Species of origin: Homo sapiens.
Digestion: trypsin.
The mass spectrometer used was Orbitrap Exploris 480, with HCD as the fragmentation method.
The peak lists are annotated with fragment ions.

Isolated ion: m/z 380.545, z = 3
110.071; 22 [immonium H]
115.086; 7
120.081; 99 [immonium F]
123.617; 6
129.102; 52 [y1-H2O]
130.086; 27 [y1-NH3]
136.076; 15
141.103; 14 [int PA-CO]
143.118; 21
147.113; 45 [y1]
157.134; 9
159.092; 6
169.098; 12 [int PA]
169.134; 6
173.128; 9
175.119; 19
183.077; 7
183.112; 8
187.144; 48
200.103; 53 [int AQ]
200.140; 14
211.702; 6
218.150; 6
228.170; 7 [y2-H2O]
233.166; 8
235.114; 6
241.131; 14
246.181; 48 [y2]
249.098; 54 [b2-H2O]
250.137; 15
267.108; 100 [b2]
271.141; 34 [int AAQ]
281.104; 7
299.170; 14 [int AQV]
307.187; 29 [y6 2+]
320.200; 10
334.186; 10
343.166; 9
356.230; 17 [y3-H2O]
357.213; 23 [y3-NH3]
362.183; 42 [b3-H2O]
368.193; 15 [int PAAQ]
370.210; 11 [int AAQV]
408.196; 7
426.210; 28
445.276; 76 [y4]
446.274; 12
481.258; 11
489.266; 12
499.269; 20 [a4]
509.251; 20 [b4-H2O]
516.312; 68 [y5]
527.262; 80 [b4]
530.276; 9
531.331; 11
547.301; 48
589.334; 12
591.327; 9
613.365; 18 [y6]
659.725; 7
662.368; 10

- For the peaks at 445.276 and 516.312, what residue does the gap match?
  The two peaks differ by 71.036; this matches alanine (A), residue mass 71.037.

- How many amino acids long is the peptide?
  It contains 10 residues.

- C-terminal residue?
  Residue: lysine (K).

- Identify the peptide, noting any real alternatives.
  EHLFPAAQVK (high)

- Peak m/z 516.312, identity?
  That's y5 at m/z 516.312, in other words the last 5 residues (AAQVK), charge 1+.